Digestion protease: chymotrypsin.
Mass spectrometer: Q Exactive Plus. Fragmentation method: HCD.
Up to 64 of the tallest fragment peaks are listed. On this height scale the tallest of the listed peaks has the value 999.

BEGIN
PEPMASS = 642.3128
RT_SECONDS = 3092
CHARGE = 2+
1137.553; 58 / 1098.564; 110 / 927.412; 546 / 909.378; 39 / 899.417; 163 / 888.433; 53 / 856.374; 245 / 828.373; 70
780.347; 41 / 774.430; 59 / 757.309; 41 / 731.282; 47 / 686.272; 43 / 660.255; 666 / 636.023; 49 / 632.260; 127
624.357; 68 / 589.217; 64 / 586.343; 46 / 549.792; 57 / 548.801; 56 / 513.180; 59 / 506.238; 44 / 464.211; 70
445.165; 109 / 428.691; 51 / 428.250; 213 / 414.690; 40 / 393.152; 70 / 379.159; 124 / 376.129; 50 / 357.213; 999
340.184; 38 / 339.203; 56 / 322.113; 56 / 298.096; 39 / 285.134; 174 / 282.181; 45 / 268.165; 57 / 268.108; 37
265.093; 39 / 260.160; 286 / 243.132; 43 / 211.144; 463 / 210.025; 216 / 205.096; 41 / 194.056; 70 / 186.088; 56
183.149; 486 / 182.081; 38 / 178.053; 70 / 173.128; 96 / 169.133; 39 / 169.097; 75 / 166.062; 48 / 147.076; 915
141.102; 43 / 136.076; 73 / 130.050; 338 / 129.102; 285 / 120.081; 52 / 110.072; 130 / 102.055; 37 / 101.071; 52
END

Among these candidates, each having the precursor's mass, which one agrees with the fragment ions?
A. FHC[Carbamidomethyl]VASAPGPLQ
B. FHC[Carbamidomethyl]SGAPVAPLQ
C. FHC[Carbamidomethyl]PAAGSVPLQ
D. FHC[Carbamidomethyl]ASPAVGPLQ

B, sequence FHC[Carbamidomethyl]SGAPVAPLQ. The counts of b and y ions that match are 8 for A, 15 for B, 8 for C and 8 for D.

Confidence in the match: firm, 99%
Fragment ions:
* 101.071 = Imm-Q
* 110.072 = Imm-H
* 120.081 = Imm-F
* 130.050 = y1-NH3
* 141.102 = int(AP-CO)
* 147.076 = y1
* 169.097 = int(AP)
* 183.149 = int(PL-CO)
* 211.144 = int(PL)
* 243.132 = y2-NH3
* 260.160 = y2
* 268.165 = int(APV)
* 282.181 = int(APL)
* 285.134 = b2
* 298.096 = int(HC[Carbamidomethyl])
* 339.203 = y3-H2O
* 340.184 = y3-NH3
* 357.213 = y3
* 376.129 = int(C[Carbamidomethyl]SGA)
* 379.159 = b7²⁺
* 428.250 = y4
* 428.691 = b8²⁺
* 445.165 = b3
* 464.211 = b9²⁺
* 589.217 = b5
* 632.260 = a6
* 660.255 = b6
* 757.309 = b7
* 856.374 = b8
* 899.417 = a9
* 927.412 = b9
* 1137.553 = b11